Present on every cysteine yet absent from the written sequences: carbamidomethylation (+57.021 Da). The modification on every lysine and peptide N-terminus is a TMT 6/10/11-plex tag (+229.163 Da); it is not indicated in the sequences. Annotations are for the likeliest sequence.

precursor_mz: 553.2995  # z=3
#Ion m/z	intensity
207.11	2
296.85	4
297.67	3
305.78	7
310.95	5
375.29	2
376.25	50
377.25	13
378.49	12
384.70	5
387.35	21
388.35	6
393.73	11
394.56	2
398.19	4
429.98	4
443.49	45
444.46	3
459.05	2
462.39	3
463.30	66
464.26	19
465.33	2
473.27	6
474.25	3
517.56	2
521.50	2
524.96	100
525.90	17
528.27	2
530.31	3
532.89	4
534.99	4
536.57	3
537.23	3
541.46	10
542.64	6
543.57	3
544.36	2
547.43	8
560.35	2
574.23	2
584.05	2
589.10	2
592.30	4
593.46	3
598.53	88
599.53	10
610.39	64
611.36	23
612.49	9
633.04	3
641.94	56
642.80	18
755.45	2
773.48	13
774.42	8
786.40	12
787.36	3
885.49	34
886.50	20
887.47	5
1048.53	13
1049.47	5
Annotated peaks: y1 +K (376.25); y2 +S (463.30); y3 +F (610.39); y3++ (305.78); y4 +Y (773.48); y4++ (387.35); b5 (786.40); b5++ (393.73); b6 +V (885.49); b6++ (443.49); b7 +Y (1048.53); b7++ (524.96); b8++ +F (598.53); b9++ +S (641.94); y3-H2O (592.30); y4-H2O (755.45); b5-H2O++ (384.70); p-H2O+++ (547.43); y1 isotope (377.25); y2 isotope (464.26); y3 isotope (611.36); y4 isotope (774.42); b5 isotope (787.36); b6 isotope (886.50); b7 isotope (1049.47)
Best candidate: QSPEDVYFSK [very strong, 99%]
Precursor error: +0.1 ppm; Matched intensity: 79%; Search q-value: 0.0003; From protein: Ephrin type-A receptor 2 (EPHA2, P29317); Residues: 569-578; Order not shown by the fragments: Q1-D5

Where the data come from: Taxonomy: Homo sapiens. Enzyme: trypsin. Instrument = Orbitrap Fusion; fragmentation = CID. Fragment masses are of low resolution, good to about 0.5 m/z.